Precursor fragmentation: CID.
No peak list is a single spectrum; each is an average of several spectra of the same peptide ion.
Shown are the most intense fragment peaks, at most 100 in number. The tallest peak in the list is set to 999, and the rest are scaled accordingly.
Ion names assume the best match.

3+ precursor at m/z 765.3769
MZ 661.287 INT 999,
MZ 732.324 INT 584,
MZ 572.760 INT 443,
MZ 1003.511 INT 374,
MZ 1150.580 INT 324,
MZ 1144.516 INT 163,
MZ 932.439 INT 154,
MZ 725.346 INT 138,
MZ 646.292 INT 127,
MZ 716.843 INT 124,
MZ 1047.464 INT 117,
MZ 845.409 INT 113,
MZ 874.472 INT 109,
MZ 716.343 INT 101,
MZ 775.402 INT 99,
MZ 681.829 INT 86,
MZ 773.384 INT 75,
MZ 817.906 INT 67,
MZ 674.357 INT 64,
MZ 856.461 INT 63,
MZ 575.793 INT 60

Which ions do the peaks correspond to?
[(572.760, "y10^2+"), (575.793, "b9^2+"), (646.292, "y11^2+"), (661.287, "y5"), (674.357, "b5"), (681.829, "b11^2+"), (716.343, "b12-H2O^2+"), (716.843, "b12-H2O^2+ isotope"), (725.346, "b12^2+"), (732.324, "y6"), (775.402, "b6"), (845.409, "y7"), (856.461, "b7-H2O"), (874.472, "b7"), (932.439, "y8"), (1003.511, "b8"), (1047.464, "y9"), (1144.516, "y10"), (1150.580, "b9")]

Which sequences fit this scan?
{"LYIHFTVEFPDSLAPEQC[+57.0215]K": 0.99}

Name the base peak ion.
The ion observed at m/z 661.287 is y5. It represents the last 5 residues (PEQCK), charge 1+.

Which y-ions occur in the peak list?
y5, y6, y7, y8, y9, y10 and y11.

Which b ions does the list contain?
b5, b6, b7, b8, b9, b11 and b12.

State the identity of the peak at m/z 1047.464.
Peak m/z 1047.464 -> y9: the last 9 residues (DSLAPEQCK), charge 1+.